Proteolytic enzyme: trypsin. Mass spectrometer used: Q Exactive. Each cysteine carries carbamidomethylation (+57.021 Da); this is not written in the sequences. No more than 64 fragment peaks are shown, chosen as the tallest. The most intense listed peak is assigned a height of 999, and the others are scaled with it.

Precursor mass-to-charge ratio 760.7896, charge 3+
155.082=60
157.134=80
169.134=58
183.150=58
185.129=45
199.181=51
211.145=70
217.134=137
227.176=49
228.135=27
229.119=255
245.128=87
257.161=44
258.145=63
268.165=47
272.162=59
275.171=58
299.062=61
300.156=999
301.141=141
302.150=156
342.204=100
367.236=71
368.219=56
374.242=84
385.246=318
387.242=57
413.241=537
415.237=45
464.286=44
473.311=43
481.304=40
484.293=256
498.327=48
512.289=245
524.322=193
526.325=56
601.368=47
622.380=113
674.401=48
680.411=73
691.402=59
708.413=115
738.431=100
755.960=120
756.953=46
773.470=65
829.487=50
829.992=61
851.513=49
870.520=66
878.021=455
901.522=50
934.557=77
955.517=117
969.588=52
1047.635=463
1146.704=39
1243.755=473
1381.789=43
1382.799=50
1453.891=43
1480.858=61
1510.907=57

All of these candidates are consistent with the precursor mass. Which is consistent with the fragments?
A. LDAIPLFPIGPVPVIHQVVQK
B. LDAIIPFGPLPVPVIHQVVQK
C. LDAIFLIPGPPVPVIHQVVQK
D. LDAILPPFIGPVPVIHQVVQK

Pick B, LDAIIPFGPLPVPVIHQVVQK.

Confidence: confident, 99%
Fragment matches: 275.171 [y2+ +QK] | 374.242 [y3+ +V] | 473.311 [y4+ +V] | 601.368 [y5+ +Q] | 738.431 [y6+ +H] | 851.513 [y7+ +I] | 1047.635 [y9+ +PV] | 524.322 [y9++] | 1146.704 [y10+ +V] | 1243.755 [y11+ +P] | 622.380 [y11++] | 1453.891 [y13+ +PL] | 1510.907 [y14+ +G] | 755.960 [y14++] | 829.487 [y15++ +F] | 878.021 [y16++ +P] | 934.557 [y17++ +I] | 229.119 [b2+ +LD] | 300.156 [b3+ +A] | 413.241 [b4+ +I] | 526.325 [b5+ +I] | 257.161 [y2-H2O+] | 258.145 [y2-NH3+] | 272.162 [a3+] | 385.246 [a4+] | 498.327 [a5+] | 155.082 [internal GP] | 157.134 [internal AI-CO] | 183.150 [internal IP-CO] | 185.129 [internal AI] | 199.181 [internal II-CO] | 211.145 [internal IP] | 217.134 [internal PF-CO] | 227.176 [internal II] | 228.135 [internal QV] | 245.128 [internal PF] | 268.165 [internal GPL] | 302.150 [internal PFG] | 415.237 [internal IPFG] | 512.289 [internal PFGPL] | 674.401 [internal PVIHQV] | 829.992 [y15++ iso1]